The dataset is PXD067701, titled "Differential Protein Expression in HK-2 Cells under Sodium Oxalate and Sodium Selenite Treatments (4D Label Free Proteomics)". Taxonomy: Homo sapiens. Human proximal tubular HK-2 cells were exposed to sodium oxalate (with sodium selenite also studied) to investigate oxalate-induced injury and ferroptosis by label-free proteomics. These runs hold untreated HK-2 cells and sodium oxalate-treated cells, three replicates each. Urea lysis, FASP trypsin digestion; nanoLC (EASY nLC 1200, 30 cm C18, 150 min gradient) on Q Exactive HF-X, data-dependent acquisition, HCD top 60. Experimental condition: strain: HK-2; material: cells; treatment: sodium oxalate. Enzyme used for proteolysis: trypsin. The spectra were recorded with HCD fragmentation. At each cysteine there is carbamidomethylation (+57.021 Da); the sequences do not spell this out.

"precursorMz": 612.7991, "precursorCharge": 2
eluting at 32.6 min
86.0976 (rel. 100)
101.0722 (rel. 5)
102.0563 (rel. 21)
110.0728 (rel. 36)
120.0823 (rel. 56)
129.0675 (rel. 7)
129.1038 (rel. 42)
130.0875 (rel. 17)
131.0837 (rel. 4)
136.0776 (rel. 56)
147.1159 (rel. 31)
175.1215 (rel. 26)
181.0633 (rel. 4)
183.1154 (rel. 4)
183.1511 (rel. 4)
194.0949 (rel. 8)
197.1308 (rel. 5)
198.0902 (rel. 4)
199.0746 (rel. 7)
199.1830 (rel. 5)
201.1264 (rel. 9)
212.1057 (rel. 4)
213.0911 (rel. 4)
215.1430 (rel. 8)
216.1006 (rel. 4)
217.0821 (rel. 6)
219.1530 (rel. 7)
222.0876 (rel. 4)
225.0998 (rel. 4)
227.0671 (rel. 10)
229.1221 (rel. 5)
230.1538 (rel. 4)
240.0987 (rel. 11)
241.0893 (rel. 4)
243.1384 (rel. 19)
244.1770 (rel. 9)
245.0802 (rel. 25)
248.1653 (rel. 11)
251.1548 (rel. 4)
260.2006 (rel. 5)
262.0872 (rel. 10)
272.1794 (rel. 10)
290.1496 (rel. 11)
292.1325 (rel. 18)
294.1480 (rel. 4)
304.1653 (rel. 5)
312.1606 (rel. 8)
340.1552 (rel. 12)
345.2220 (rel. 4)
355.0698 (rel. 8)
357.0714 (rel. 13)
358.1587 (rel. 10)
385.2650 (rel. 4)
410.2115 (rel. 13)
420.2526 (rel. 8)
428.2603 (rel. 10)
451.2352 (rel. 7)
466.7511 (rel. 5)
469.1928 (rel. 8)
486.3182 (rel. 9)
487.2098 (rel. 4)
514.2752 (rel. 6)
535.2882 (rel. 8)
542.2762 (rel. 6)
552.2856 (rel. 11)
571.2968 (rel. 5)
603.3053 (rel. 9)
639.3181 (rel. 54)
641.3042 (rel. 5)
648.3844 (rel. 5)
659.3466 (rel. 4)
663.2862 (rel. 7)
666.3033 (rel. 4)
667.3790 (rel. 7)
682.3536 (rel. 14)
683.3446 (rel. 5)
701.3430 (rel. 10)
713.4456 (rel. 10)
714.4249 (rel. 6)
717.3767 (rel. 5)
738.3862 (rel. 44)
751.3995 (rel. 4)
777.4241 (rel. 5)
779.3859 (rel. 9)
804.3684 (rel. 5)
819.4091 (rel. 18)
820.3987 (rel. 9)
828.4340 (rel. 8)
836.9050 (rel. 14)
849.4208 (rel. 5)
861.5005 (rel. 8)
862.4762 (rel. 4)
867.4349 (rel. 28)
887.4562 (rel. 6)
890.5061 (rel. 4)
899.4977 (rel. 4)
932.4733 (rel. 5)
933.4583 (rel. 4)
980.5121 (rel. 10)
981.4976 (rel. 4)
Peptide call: EDLEVSTFER, probability 99%
Modifications: none
Molecular formula: C52H81N13O21
Calculated monoisotopic mass: 1223.5670 Da
Mass error: +13.6 ppm
Explained intensity: 37%
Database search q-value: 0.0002
Species: Homo sapiens
Residues whose order the peaks leave open: E1-D2
Ions assigned: 86.0976 imm L/I, 102.0563 a_1, 120.0823 imm F, 175.1215 y_1, 217.0821 a_2, 227.0671 b_2-H2O, 245.0802 b_2, 304.1653 y_2, 340.1552 b_3-H2O, 451.2352 y_3, 487.2098 b_4, 552.2856 y_4, 639.3181 y_5, 738.3862 y_6, 849.4208 y_7-H2O, 867.4349 y_7, 980.5121 y_8